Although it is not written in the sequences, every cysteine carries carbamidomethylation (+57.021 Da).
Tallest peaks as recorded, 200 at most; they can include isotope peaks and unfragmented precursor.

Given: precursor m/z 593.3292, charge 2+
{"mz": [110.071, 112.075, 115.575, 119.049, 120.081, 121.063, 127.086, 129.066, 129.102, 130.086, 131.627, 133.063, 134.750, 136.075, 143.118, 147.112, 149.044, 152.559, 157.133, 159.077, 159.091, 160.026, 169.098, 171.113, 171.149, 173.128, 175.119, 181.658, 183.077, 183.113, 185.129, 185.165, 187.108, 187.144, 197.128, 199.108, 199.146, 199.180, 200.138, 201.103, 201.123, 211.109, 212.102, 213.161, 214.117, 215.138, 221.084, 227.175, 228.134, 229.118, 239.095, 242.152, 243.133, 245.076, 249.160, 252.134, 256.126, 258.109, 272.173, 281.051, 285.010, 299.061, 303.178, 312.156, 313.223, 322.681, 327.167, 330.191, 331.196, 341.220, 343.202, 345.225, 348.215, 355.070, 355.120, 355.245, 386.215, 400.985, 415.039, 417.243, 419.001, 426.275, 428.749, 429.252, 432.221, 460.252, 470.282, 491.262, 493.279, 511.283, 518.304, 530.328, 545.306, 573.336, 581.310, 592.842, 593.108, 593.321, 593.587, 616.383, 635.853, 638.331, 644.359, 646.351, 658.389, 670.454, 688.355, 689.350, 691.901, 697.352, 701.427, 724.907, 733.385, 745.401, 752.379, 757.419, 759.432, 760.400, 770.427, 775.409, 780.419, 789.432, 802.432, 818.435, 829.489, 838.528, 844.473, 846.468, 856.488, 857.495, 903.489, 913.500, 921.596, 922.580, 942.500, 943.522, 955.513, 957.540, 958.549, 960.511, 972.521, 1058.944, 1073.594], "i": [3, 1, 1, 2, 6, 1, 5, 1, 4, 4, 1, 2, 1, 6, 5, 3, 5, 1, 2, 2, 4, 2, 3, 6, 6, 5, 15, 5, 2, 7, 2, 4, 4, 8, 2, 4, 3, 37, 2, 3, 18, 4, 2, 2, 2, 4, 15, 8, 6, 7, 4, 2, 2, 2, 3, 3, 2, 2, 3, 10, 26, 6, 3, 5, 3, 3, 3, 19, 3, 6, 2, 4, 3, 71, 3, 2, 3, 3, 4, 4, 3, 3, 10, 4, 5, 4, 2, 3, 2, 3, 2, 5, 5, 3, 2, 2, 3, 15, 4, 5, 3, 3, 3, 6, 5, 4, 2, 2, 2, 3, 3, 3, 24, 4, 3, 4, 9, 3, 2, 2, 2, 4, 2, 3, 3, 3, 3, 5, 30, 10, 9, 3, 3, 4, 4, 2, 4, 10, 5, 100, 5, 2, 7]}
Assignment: EVTPTQLLER (0.99)
PTMs: none
Formula: C51H88N14O18
Precursor mass error: +3.2 ppm
Matched intensity: 17%
Protein: Probable second part of macrolide-transport ATP-binding protein ABC transporter (Rv1667c, O53915)
Species: Mycobacterium tuberculosis
Measured neutral mass: 1184.644 Da
Interpreted peaks:
- y1 +R, 175.119
- y3 +LE, 417.243
- y4 +L, 530.328
- y5 +Q, 658.389
- y6 +T, 759.432
- y7 +P, 856.488
- y7^2, 428.749
- y8 +T, 957.540
- b2 +EV, 229.118
- b2-H2O, 211.109
- b3-H2O, 312.156
- b7-NH3, 752.379
- a2, 201.123
- y7^2 iso1, 429.252
- y7 iso1, 857.495
- y8 iso1, 958.549
Probably mixed in: LIGGLSTIGAER (2+), giving b2 227.175, b4 341.220, y4 432.221, y5 545.306, y6 646.351, y7 733.385, y8 846.468, y9 903.489, y10 960.511, y11 1073.594

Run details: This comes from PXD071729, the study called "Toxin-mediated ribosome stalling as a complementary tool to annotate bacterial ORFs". Sample organism: Mycobacterium tuberculosis H37Rv. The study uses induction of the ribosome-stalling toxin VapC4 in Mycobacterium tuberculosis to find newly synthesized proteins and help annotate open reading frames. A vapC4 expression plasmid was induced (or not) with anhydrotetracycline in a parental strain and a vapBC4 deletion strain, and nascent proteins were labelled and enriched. Proteolysis: trypsin. Acquisition was done on Orbitrap Eclipse.